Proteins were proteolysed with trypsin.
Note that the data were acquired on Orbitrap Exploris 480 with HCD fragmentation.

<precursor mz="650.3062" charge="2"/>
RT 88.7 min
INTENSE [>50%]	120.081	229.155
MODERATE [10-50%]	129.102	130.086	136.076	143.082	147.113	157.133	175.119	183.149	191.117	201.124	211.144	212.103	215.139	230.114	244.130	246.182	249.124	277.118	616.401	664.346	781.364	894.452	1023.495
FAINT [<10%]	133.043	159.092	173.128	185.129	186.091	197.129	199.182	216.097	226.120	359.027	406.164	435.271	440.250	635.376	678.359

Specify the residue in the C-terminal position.
R, that is, arginine.

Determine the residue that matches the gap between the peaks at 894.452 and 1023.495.
The separation is 129.043, consistent with glutamate (E) at residue mass 129.043.

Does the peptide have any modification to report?
No, nothing to report.

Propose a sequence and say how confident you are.
#1 FEELCQDLFR | confident

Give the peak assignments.
F immonium at 120.08, a2 at 249.12, y8 at 1023.50, b2 at 277.12, y6 at 781.36, y1 at 175.12, y7 at 894.45, y3 at 435.27, y5 at 678.36, b3 at 406.16

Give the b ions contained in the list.
b2 and b3.

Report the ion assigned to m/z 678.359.
Ion y5 is the peak at m/z 678.359: the last 5 residues (QDLFR), charge 1+.